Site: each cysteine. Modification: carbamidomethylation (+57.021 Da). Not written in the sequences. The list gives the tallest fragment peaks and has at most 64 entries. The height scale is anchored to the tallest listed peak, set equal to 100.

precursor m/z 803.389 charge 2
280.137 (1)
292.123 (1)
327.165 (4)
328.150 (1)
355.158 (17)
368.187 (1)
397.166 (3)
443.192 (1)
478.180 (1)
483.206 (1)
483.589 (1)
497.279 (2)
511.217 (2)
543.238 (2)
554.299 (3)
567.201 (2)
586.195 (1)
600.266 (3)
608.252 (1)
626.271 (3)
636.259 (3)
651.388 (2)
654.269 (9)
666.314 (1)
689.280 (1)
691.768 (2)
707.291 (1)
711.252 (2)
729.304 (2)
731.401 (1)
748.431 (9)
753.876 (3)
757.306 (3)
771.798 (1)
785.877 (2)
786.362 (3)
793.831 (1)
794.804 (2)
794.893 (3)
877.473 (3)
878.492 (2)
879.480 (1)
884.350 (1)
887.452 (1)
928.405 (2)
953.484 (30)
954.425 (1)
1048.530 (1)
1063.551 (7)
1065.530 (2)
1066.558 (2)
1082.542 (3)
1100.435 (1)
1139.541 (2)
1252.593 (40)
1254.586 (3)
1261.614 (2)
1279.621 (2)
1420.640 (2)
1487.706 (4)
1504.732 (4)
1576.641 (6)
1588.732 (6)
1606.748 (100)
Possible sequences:
1. TPESQGEEPSYILR	fairly high
Elemental formula: C69H108N18O26; Theoretical neutral mass: 1604.7682 Da; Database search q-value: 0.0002; Protein: Chaperonin containing TCP1 subunit 8-like 1 (Cct8l1, Q80YT3); Species: Mus musculus; Precursor neutral mass: 1604.763 Da; Order not shown by the fragments: P2-E3, S4-Q5, S10-R14
Annotation: 651.388 = y5, 748.431 = y6 +P, 877.473 = y7 +E, 1063.551 = y9 +GE, 1504.732 = y13, 328.150 = b3 +TPE, 543.238 = b5 +SQ, 600.266 = b6 +G, 729.304 = b7 +E, 731.401 = y6-NH3, 1261.614 = y11-NH3, 1487.706 = y13-NH3, 397.166 = b4-H2O, 794.893 = precursor-NH3 2+

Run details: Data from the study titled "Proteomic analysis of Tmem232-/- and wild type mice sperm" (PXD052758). Sample species: Mus musculus. Experimental condition: material: sperm from caudal epididymis; time: 8 weeks old; multiplexed genotypes: Tmem232 knockout and wild type. Proteins were digested with trypsin. Instrument | timsTOF Pro. Fragment peaks have been charge-reduced to 1+ wherever their charge could be determined.